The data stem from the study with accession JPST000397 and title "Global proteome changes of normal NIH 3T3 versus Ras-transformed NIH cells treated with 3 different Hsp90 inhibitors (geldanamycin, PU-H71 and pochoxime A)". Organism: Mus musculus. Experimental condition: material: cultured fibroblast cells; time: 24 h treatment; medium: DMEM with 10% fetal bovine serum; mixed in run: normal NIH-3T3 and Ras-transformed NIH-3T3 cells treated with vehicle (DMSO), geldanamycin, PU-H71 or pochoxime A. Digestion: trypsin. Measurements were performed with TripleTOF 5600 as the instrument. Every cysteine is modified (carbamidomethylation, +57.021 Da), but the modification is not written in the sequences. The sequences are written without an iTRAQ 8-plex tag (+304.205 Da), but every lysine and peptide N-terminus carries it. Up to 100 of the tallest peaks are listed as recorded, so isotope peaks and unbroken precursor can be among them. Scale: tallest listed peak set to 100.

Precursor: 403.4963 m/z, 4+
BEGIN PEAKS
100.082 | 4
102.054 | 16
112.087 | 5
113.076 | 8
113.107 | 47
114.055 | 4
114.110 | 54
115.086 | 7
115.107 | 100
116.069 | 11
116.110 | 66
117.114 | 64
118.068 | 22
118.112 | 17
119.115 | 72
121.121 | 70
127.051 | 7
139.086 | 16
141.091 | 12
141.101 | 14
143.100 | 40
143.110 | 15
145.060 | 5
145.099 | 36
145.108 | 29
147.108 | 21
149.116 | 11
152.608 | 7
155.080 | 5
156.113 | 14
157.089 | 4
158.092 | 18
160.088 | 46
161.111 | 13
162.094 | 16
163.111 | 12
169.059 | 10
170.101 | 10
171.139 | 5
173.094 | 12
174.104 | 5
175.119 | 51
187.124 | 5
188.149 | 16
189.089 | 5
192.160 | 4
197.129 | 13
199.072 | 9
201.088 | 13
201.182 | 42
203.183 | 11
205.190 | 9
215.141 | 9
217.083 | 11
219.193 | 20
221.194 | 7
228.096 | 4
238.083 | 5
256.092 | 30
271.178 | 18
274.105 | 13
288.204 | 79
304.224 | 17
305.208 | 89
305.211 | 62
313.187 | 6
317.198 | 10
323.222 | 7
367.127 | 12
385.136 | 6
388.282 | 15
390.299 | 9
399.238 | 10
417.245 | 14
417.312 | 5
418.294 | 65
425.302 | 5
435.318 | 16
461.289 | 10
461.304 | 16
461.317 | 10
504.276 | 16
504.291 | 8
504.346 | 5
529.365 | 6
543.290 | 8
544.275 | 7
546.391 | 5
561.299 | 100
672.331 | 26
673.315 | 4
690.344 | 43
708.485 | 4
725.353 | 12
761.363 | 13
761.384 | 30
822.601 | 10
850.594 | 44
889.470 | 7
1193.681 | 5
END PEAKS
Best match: LKAEGSEIR
Posterior probability: 99%
Elemental formula: C56[13C]14H123N19[15N]2O21
Theoretical neutral mass: 1609.9613 Da
Matched intensity: 57%
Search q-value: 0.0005
Organism: Mus musculus
Neutral mass: 1609.956 Da
Peak assignments: 561.299 -> y5; 115.107 -> tag reporter; 288.204 -> y2; 119.115 -> tag reporter; 121.121 -> tag reporter; 116.110 -> tag reporter; 418.294 -> b1; 117.114 -> tag reporter; 305.211 -> intact tag; 114.110 -> tag reporter; 175.119 -> y1; 113.107 -> tag reporter; 850.594 -> b2; 690.344 -> y6; 256.092 -> EGS-H2O internal; 761.384 -> y7; 672.331 -> y6-H2O; 158.092 -> y1-NH3; 271.178 -> y2-NH3; 118.112 -> tag reporter; 102.054 -> E immonium; 504.276 -> y4; 417.245 -> y3; 274.105 -> EGS internal; 461.317 -> b3 2+; 399.238 -> parent-NH3 4+; 822.601 -> a2; 390.299 -> a1; 543.290 -> y5-H2O; 544.275 -> y5-NH3; 1193.681 -> y8; 112.087 -> R-NH3 immonium; 673.315 -> y6-NH3